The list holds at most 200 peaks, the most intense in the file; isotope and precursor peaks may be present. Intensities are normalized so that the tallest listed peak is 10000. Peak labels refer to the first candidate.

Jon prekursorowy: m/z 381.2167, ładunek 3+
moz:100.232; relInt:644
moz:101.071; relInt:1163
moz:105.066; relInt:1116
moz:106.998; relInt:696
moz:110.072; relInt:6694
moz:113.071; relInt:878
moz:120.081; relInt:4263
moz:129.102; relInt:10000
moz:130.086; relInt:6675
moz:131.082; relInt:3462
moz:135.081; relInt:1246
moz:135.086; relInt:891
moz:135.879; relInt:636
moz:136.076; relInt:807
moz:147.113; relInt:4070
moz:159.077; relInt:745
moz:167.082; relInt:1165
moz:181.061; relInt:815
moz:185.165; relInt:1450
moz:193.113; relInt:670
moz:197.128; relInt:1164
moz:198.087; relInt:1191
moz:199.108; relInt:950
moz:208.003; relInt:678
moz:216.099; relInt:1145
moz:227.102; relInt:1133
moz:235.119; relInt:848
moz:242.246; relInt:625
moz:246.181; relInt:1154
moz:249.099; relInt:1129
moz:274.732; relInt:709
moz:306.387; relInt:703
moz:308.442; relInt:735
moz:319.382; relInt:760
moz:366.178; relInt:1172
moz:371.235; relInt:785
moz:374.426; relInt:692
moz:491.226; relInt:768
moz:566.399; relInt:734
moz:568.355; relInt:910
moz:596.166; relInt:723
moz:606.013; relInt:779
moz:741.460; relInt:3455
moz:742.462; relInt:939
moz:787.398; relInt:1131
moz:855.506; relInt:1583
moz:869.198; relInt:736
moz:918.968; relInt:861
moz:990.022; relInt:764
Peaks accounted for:
m/z 147.11: y1 +K
m/z 246.18: y2 +V
m/z 741.46: y6
m/z 371.24: y6^2
m/z 855.51: y7 +N
m/z 159.08: b2 +AS
m/z 129.10: y1-H2O
m/z 130.09: y1-NH3
m/z 131.08: a2
m/z 101.07: immonium Q
m/z 742.46: y6 isotope
Candidate peptides:
1. ASQNPERIVK: 0.98
PTMs: none
Calculated mass: 1140.6251 Da
Backbone bonds with an ion: 5 of 9
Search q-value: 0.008
Species: Mus musculus
Measured neutral mass: 1140.628 Da

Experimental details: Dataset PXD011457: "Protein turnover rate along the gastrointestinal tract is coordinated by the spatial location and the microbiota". The material is from Mus musculus. Conditions of this sample: fraction: SAX fraction pH 11. Protease for the digest: trypsin. Fragment ions were generated by HCD.